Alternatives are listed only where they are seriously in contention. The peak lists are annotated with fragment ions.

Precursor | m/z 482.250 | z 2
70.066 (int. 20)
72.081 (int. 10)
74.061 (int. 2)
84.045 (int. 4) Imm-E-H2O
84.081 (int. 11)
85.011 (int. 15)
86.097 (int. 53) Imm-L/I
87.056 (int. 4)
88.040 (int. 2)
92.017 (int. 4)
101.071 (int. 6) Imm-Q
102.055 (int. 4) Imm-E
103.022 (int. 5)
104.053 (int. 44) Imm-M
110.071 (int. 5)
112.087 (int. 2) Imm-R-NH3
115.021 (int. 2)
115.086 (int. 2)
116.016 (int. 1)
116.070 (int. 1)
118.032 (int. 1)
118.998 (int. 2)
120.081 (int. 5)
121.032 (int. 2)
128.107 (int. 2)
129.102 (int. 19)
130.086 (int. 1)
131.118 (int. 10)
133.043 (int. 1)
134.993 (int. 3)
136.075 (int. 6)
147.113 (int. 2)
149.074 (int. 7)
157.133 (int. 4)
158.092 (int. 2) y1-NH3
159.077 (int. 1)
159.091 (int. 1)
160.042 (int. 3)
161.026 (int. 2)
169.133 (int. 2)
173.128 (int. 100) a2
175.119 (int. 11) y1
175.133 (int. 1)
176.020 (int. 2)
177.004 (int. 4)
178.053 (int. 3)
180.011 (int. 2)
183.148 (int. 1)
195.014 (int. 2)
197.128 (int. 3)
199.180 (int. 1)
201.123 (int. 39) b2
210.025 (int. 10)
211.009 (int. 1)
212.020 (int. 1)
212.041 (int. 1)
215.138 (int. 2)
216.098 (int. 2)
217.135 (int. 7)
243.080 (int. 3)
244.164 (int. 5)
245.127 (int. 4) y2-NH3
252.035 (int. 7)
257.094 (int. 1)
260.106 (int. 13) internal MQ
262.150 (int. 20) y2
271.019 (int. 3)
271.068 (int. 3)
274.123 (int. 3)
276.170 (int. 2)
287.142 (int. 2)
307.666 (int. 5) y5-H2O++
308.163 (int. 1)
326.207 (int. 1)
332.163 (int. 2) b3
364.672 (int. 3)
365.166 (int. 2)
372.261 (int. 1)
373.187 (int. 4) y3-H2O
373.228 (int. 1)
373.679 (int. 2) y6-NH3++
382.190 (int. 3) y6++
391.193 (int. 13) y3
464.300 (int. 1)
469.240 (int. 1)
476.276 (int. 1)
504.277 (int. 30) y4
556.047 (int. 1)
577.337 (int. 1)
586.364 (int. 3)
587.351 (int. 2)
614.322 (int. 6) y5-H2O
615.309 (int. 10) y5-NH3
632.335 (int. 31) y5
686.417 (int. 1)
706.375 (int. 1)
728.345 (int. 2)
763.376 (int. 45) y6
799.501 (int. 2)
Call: SLMQLESR
Match confidence: 99%
Modifications: none
Calculated monoisotopic mass: 962.4855 Da
Intensity explained: 64%
Bond coverage: 6 of 7
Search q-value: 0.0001
Residues whose order the peaks leave open: S1-L2
Probably mixed in: LC(+57.02)PFKLVSQKPK/3 at m/z 482.28, with y1 147.11, y2 244.16, b2 274.12, y3 372.26, y5 587.35, y6 686.42, y7 799.50

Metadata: Organisms in this study: Homo sapiens and Mus musculus. enzyme=trypsin. The instrument used was Q Exactive.